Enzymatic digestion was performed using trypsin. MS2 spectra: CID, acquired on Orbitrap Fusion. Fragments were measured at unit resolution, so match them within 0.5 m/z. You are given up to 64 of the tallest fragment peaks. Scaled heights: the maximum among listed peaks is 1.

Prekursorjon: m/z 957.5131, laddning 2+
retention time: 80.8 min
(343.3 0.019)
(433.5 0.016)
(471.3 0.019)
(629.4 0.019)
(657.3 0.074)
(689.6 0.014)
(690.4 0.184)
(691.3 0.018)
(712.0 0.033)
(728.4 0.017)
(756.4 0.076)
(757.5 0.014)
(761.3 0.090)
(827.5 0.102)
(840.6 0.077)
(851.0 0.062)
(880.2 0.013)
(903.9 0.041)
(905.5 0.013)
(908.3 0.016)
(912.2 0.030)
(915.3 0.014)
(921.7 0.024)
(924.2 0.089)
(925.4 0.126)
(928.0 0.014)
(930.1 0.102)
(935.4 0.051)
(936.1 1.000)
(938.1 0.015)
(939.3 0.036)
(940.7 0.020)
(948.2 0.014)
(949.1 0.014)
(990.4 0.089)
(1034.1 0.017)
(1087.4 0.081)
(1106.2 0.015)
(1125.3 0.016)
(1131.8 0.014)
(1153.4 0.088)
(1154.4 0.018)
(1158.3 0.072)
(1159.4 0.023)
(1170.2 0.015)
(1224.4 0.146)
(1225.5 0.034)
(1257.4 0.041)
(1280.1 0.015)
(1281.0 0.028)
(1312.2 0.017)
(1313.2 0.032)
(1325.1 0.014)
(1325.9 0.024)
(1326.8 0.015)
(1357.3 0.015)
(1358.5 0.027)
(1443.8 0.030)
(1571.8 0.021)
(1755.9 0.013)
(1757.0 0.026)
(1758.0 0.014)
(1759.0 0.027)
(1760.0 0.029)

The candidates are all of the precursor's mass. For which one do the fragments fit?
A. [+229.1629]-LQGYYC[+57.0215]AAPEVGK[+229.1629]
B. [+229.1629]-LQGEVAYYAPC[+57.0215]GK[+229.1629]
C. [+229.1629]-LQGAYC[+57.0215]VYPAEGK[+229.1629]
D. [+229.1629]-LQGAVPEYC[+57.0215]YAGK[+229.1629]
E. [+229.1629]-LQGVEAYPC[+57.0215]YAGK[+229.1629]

Result: B, [+229.1629]-LQGEVAYYAPC[+57.0215]GK[+229.1629].

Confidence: confident
Identified fragments: 690.4 (y4), 761.3 (y5 +A), 924.2 (y6 +Y), 1087.4 (y7 +Y), 1257.4 (y9 +VA), 1443.8 (y11 +GE), 1571.8 (y12 +Q), 657.3 (b4), 756.4 (b5 +V), 827.5 (b6 +A), 990.4 (b7 +Y), 1153.4 (b8 +Y), 1224.4 (b9 +A), 691.3 (y4 isotope), 757.5 (b5 isotope), 1154.4 (b8 isotope), 1225.5 (b9 isotope)